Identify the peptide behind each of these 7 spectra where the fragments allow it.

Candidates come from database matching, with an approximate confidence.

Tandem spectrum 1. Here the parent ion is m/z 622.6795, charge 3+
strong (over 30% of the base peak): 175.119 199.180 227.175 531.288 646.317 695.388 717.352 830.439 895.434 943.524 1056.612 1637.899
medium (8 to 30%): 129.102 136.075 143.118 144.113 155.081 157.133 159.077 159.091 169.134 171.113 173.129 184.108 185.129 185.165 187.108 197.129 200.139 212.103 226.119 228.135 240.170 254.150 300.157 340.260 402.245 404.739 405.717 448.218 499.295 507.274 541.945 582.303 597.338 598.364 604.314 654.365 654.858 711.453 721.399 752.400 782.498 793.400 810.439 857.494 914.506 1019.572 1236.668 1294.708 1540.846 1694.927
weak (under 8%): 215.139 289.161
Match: [Carbamyl]-KGPVFTHLLLADEINR - 0.45 / K[Carbamyl]GPVFTHLLLADEINR - 0.40
The peaks do not settle the modification site.
Peak identities for the leading candidate: 144.113 -> a1 | 155.081 -> b3-NH3^2+ | 157.133 -> internal LA-CO | 169.134 -> internal PV-CO | 175.119 -> y1 | 185.129 -> internal LA | 197.129 -> internal PV | 199.180 -> internal LL-CO | 200.139 -> internal IN-CO | 212.103 -> b2-NH3 | 227.175 -> internal LL | 228.135 -> internal IN | 254.150 -> internal GPV | 289.161 -> y2 | 300.157 -> internal LAD | 340.260 -> internal LLL | 402.245 -> y3 | 405.717 -> b7^2+ | 531.288 -> y4 | 582.303 -> internal PVFTH | 597.338 -> y10^2+ | 646.317 -> y5 | 695.388 -> internal PVFTHL | 717.352 -> y6 | 721.399 -> y12^2+ | 793.400 -> b7-NH3 | 810.439 -> b7 | 830.439 -> y7 | 943.524 -> y8 | 1019.572 -> b9-NH3 | 1056.612 -> y9 | 1294.708 -> y11 | 1540.846 -> y13 | 1637.899 -> y14 | 1694.927 -> y15

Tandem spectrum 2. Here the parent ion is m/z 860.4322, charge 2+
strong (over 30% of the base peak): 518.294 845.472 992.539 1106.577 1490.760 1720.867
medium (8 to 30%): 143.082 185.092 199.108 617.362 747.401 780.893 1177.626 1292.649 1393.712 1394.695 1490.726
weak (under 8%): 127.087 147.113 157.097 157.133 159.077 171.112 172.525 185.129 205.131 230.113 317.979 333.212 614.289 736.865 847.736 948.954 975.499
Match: AASPTS[Formyl]ANFVEVGQSVK - 0.90
Theoretical neutral mass: 1718.8475 Da
Taxon: Pseudomonas aeruginosa
Order not shown by the fragments: V10-E11, G13-Q14, S15-V16
Peak identities: 143.082 -> b2 | 147.113 -> y1 | 157.097 -> internal VG | 159.077 -> internal AS | 171.112 -> internal PT-CO | 185.092 -> internal SP | 199.108 -> internal PT | 230.113 -> b3 | 333.212 -> y3 | 518.294 -> y5 | 614.289 -> b7 | 617.362 -> y6 | 736.865 -> y14-H2O^2+ | 780.893 -> y15-NH3^2+ | 845.472 -> y8 | 975.499 -> y9-NH3 | 992.539 -> y9 | 1106.577 -> y10 | 1177.626 -> y11 | 1292.649 -> y12 | 1393.712 -> y13 | 1490.760 -> y14

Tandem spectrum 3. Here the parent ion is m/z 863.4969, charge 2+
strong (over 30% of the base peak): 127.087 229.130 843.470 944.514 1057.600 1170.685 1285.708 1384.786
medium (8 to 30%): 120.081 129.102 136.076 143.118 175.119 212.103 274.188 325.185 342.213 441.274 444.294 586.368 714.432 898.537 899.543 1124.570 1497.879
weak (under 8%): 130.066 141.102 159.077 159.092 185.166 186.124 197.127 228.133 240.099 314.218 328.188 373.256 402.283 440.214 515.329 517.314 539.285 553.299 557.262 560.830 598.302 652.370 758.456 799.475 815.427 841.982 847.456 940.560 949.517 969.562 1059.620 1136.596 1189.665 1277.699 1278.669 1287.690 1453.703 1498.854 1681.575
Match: GK[Carbamyl]IVDLLTEQAAAVVR - 0.80 / [Carbamyl]-GKIVDLLTEQAAAVVR - 0.05
The peaks do not settle the modification site.
Taxon: Pseudomonas aeruginosa
Peak identities for the leading candidate: 175.119 -> y1 | 212.103 -> b2-NH3 | 229.130 -> b2 | 274.188 -> y2 | 314.218 -> a3 | 325.185 -> b3-NH3 | 328.188 -> internal IVD | 342.213 -> b3 | 373.256 -> y3 | 441.274 -> internal IVDL | 444.294 -> y4 | 515.329 -> y5 | 539.285 -> b5-NH3 | 586.368 -> y6 | 652.370 -> b6-NH3 | 714.432 -> y7 | 843.470 -> y8 | 944.514 -> y9 | 1057.600 -> y10 | 1170.685 -> y11 | 1285.708 -> y12 | 1384.786 -> y13 | 1497.879 -> y14

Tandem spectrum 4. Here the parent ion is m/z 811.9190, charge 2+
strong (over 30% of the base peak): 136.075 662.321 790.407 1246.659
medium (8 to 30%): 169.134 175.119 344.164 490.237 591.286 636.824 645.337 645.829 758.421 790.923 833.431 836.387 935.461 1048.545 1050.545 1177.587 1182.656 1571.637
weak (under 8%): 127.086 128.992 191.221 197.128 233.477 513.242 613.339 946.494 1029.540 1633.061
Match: not identified

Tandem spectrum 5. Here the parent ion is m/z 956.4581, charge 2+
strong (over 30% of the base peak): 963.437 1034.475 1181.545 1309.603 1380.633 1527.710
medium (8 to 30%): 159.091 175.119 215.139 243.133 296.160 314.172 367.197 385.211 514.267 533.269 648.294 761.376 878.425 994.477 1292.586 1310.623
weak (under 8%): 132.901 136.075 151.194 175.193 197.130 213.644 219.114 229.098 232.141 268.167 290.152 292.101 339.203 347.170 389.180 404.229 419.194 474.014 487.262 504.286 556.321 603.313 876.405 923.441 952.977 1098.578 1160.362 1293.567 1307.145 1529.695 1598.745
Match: ELAAFAQFASDLDE[Carbamidomethyl]ATR - 0.50
Peak identities: 175.119 -> y1 | 215.139 -> a2 | 219.114 -> internal AF | 243.133 -> b2 | 290.152 -> internal AAF | 296.160 -> b3-H2O | 314.172 -> b3 | 347.170 -> internal FAQ | 367.197 -> b4-H2O | 385.211 -> b4 | 514.267 -> b5-H2O | 533.269 -> y4 | 603.313 -> b6 | 648.294 -> y5 | 761.376 -> y6 | 876.405 -> y7 | 963.437 -> y8 | 1034.475 -> y9 | 1181.545 -> y10 | 1292.586 -> y11-NH3 | 1309.603 -> y11 | 1380.633 -> y12 | 1527.710 -> y13 | 1598.745 -> y14

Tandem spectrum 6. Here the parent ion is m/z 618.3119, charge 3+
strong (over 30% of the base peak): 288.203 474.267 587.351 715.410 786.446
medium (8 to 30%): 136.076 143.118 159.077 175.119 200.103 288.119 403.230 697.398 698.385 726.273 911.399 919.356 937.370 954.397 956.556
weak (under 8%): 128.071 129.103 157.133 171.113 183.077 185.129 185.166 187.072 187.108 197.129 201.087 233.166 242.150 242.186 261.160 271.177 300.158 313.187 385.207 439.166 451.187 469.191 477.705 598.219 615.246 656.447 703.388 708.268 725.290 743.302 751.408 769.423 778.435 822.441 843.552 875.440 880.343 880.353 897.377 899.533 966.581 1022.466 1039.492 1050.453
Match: TGEYM[Oxidation]QK[Carbamyl]GIAQLADLR - 0.90
Theoretical neutral mass: 1851.9149 Da
Order not shown by the fragments: T1-G2
Peak identities: 136.076 -> immonium Y | 143.118 -> internal GI-CO | 157.133 -> internal IA-CO | 159.077 -> b2 | 171.113 -> internal GI | 175.119 -> y1 | 185.129 -> internal IA | 187.072 -> internal GE | 200.103 -> internal AQ | 242.150 -> internal QL | 271.177 -> y2-NH3 | 288.119 -> b3 | 288.203 -> y2 | 300.158 -> internal LAD | 313.187 -> internal IAQ | 403.230 -> y3 | 439.166 -> internal YM[Oxidation]Q | 451.187 -> b4 | 469.191 -> b8-NH3^2+ | 474.267 -> y4 | 477.705 -> b8^2+ | 587.351 -> y5 | 598.219 -> b5 | 697.398 -> y6-H2O | 698.385 -> y6-NH3 | 708.268 -> b6-H2O | 715.410 -> y6 | 726.273 -> b6 | 769.423 -> y7-NH3 | 786.446 -> y7 | 880.353 -> b7-NH3 | 897.377 -> b7 | 899.533 -> y8 | 937.370 -> b8-NH3 | 954.397 -> b8 | 956.556 -> y9 | 1050.453 -> b9-NH3

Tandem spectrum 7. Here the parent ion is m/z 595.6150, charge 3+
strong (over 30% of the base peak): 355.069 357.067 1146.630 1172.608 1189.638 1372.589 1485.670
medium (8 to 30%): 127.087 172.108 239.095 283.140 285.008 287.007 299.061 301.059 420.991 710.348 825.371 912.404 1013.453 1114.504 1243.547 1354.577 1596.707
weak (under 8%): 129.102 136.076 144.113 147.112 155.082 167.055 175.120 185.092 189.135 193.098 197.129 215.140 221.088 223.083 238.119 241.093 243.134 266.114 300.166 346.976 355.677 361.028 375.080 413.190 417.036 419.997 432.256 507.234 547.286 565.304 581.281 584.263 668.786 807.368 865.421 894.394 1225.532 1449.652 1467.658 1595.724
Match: K[Carbamyl]QIEETTSDYDREK - 0.60 / [Carbamyl]-KQIEETTSDYDREK - 0.30
The peaks do not settle the modification site.
Taxon: Pseudomonas aeruginosa
Peak identities for the leading candidate: 129.102 -> y1-H2O | 136.076 -> immonium Y | 144.113 -> a1 | 147.112 -> y1 | 283.140 -> b2-NH3 | 300.166 -> b2 | 355.677 -> y5^2+ | 413.190 -> y6^2+ | 432.256 -> y3 | 507.234 -> y8^2+ | 547.286 -> y4 | 668.786 -> b11-NH3^2+ | 710.348 -> y5 | 807.368 -> y13^2+ | 825.371 -> y6 | 894.394 -> y7-H2O | 912.404 -> y7 | 1013.453 -> y8 | 1114.504 -> y9 | 1225.532 -> y10-H2O | 1243.547 -> y10 | 1354.577 -> y11-H2O | 1372.589 -> y11 | 1467.658 -> y12-H2O | 1485.670 -> y12 | 1595.724 -> y13-H2O | 1596.707 -> y13-NH3

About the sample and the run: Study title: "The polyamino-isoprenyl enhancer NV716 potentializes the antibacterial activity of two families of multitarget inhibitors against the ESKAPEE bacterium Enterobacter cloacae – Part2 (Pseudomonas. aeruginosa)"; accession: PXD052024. The origin of the sample is Pseudomonas aeruginosa BWHPSA046. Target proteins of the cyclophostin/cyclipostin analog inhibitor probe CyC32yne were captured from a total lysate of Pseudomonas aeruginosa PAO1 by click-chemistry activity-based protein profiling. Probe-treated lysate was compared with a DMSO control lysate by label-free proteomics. The digesting enzyme was trypsin. The data come from Q Exactive Plus. Processing: isotope clusters collapsed and converted to charge 1; other peaks left as measured.